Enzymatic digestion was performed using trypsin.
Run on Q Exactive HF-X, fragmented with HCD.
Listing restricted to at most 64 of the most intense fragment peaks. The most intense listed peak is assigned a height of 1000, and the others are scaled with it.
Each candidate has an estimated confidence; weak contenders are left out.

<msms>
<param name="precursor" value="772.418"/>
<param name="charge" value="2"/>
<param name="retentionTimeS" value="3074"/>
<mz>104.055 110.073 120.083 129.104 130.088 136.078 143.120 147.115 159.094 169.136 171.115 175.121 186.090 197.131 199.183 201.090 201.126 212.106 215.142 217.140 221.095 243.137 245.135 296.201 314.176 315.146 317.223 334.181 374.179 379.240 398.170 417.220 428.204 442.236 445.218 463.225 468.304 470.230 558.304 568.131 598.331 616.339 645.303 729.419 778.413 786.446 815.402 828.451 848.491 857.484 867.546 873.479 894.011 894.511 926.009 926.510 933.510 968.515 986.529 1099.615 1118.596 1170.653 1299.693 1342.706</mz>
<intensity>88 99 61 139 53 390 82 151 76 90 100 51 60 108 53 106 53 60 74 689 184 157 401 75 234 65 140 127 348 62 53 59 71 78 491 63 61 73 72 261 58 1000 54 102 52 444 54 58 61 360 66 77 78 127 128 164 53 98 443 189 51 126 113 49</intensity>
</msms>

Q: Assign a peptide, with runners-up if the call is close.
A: {"MIEAIEAGIPSDGLK": 0.99}

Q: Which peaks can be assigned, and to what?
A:
  616.339 y6
  217.140 a2
  445.218 b4
  786.446 y8
  986.529 y10
  245.135 b2
  857.484 y9
  374.179 b3
  314.176 internal IEA
  1099.615 y11
  243.137 internal IE
  147.115 y1
  317.223 y3
  129.104 y1-H2O
  1170.653 y12
  1299.693 y13
  201.090 internal EA
  729.419 y7
  171.115 internal GI
  968.515 y10-H2O
  104.055 imm(M)
  143.120 internal GI-CO
  215.142 internal IE-CO
  470.230 internal PSDGL
  558.304 b5
  417.220 a4
  598.331 y6-H2O
  815.402 b8
  130.088 y1-NH3

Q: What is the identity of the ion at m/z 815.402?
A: You are looking at b8 at m/z 815.402, which corresponds to the first 8 residues (MIEAIEAG), charge 1+.